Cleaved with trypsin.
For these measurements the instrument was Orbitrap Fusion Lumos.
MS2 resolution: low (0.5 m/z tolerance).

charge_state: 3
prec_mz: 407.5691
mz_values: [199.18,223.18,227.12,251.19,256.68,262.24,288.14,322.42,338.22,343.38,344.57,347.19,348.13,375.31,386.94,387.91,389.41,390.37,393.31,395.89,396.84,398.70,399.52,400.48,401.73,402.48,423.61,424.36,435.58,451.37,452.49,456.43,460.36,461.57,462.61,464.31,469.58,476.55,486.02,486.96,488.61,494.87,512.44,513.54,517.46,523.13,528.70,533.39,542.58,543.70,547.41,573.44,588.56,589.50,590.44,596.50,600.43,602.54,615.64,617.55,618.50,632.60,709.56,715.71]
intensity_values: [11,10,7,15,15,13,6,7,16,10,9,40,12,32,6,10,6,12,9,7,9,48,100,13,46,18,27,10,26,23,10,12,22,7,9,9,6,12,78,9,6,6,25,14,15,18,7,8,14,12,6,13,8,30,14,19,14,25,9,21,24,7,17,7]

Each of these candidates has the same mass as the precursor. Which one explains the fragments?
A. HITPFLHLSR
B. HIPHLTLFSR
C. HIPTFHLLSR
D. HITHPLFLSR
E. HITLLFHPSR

A, that is, HITPFLHLSR. How many b and y ions does each candidate match? 12 for A, 5 for B, 10 for C, 7 for D and 6 for E.

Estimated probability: 0.99
Fragment annotation: 486.02 -> y8++, 401.73 -> p-H2O+++, 375.31 -> y3, 435.58 -> y7++, 512.44 -> y4, 596.50 -> b5, 709.56 -> b6, 251.19 -> b2, 542.58 -> y9++, 262.24 -> y2, 223.18 -> a2, 386.94 -> y6++